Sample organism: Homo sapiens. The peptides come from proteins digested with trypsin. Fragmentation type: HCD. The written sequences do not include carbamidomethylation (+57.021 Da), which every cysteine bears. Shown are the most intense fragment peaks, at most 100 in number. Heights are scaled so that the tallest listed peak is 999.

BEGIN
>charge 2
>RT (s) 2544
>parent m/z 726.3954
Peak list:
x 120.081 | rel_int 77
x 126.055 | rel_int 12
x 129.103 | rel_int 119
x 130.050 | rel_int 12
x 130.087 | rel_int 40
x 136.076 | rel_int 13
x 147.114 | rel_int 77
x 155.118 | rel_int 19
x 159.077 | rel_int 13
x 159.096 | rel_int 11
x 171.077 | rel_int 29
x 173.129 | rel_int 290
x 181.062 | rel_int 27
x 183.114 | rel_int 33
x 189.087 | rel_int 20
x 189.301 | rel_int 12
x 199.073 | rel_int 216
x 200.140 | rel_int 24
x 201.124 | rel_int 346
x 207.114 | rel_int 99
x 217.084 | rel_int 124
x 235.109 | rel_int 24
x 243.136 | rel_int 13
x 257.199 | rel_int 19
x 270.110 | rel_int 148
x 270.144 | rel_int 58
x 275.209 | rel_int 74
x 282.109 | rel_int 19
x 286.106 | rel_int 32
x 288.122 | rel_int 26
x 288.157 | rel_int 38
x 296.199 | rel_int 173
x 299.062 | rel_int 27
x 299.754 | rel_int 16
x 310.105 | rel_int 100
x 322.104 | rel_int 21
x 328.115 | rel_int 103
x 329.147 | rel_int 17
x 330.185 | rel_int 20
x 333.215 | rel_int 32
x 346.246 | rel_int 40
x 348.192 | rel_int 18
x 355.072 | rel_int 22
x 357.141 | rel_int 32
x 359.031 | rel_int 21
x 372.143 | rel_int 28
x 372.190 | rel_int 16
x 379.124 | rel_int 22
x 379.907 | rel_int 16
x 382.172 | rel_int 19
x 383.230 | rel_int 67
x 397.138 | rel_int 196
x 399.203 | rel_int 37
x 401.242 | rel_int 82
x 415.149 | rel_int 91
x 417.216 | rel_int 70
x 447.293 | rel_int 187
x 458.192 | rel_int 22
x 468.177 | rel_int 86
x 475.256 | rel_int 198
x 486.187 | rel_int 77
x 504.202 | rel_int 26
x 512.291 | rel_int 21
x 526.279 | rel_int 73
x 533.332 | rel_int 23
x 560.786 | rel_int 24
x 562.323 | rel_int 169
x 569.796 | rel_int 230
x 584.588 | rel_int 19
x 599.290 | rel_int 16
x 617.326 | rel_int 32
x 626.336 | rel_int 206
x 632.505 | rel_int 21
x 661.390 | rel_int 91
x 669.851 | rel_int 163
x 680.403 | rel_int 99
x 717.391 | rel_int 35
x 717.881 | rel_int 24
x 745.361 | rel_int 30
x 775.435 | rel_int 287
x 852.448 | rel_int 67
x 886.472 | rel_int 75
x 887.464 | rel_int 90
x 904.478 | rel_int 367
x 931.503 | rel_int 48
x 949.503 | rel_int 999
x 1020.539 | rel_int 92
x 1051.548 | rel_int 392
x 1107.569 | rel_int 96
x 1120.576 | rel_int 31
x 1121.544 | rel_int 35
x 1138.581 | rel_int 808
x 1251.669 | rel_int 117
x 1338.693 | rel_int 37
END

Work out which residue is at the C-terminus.
The residue is lysine (K).

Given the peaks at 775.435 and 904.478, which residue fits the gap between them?
Taking the difference yields 129.043, in agreement with glutamate (E), residue mass 129.043.

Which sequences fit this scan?
LSISFENVDTAKK (confidence 99%)

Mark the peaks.
imm. F = 120.081, y(1)-H2O = 129.103, y(1)-NH3 = 130.087, y(1) = 147.114, a(2) = 173.129, b(2)-H2O = 183.114, DT-CO internal = 189.087, DT-H2O internal = 199.073, AK internal = 200.140, b(2) = 201.124, SF-CO internal = 207.114, DT internal = 217.084, SF internal = 235.109, y(2)-H2O = 257.199, DTA-H2O internal = 270.110, SIS-H2O internal = 270.144, y(2) = 275.209, DTA internal = 288.122, SIS internal = 288.157, b(3)-H2O = 296.199, NVD internal = 329.147, ISF-H2O internal = 330.185, y(3) = 346.246, ISF internal = 348.192, b(4)-H2O = 383.230, b(4) = 401.242, y(4) = 447.293, ENVD internal = 458.192, y(9)^2 = 526.279, y(10)-H2O^2 = 560.786, y(5) = 562.323, y(10)^2 = 569.796, y(11)-H2O^2 = 617.326, y(11)^2 = 626.336, y(6) = 661.390, y(12)^2 = 669.851, prec-H2O^2 = 717.391, prec-NH3^2 = 717.881, y(7) = 775.435, y(8)-H2O = 886.472, y(8) = 904.478, y(9) = 1051.548, y(10)-H2O = 1120.576, y(10)-NH3 = 1121.544, y(10) = 1138.581, y(11) = 1251.669, y(12) = 1338.693

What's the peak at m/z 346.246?
The peak at m/z 346.246 belongs to y(3), i.e. the last 3 residues (AKK), charge 1+.

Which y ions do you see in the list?
y1, y2, y3, y4, y5, y6, y7, y8, y9, y10, y11 and y12.

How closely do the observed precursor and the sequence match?
Error +6.5 ppm vs. calculated m/z 726.3907.